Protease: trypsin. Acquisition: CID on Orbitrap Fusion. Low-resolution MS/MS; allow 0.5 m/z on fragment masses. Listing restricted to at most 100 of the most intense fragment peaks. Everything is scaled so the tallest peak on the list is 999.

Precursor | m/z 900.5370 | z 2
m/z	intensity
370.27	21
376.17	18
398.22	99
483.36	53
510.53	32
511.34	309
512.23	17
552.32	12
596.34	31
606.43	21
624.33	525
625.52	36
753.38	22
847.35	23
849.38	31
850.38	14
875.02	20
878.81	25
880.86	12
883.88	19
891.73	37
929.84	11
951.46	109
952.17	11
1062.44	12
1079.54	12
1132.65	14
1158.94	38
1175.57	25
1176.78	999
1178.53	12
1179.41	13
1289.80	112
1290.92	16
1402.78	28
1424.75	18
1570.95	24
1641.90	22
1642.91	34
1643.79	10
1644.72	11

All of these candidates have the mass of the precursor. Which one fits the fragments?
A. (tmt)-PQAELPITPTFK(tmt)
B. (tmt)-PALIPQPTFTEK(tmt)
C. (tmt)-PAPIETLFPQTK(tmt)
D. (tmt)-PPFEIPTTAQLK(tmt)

Option B: (tmt)-PALIPQPTFTEK(tmt). Matched b and y ion counts: 5 for A, 13 for B, 6 for C and 2 for D.

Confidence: 99%
Fragment assignments:
| m/z | ion |
|---|---|
| 370.27 | a2 |
| 398.22 | b2 |
| 483.36 | a3 |
| 511.34 | b3 |
| 512.23 | b3 isotope |
| 596.34 | a4 |
| 624.33 | b4 |
| 625.52 | b4 isotope |
| 753.38 | y4 |
| 849.38 | b6 |
| 850.38 | b6 isotope |
| 891.73 | p-H2O++ |
| 951.46 | y6 |
| 1176.78 | y8 |
| 1289.80 | y9 |
| 1290.92 | y9 isotope |
| 1402.78 | y10 |
| 1424.75 | b11 |